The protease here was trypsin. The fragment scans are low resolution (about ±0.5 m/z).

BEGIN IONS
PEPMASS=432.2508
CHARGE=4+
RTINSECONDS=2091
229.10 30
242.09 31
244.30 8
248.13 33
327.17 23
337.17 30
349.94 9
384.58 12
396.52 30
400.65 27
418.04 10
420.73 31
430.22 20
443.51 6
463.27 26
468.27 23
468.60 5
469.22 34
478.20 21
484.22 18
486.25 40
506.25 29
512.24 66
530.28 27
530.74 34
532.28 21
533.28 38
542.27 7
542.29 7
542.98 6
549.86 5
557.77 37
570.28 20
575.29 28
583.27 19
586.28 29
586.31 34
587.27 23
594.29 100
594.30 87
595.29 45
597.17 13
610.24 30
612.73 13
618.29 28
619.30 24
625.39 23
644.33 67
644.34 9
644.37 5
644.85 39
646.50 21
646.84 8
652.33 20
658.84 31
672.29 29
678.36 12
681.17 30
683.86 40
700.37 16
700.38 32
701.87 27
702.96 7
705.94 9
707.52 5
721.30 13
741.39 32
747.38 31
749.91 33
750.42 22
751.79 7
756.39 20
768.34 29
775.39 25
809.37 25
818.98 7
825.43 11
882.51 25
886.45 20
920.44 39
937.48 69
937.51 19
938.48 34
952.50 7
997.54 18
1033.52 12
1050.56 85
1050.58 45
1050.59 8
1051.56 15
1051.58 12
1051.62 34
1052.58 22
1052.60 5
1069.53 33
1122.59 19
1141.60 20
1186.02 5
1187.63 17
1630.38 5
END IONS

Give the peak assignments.
248.13,y2 +TK
618.29,y5 +PWS
937.48,y7 +YR
469.22,y7^2
1050.56,y8 +L
1187.63,y9 +H
594.29,y9^2
644.33,y10^2 +V
700.38,y11^2 +L
749.91,y12^2 +V
542.98,y14^3 +GA
327.17,b4
952.50,b9
756.39,y6-H2O
1033.52,y8-NH3

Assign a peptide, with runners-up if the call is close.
{"VGAVLVHLYRPWSTK": "99%"}

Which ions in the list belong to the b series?
b4 and b9.

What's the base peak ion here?
The peak at m/z 594.29 belongs to y9^2, i.e. the last 9 residues (HLYRPWSTK), charge 2+.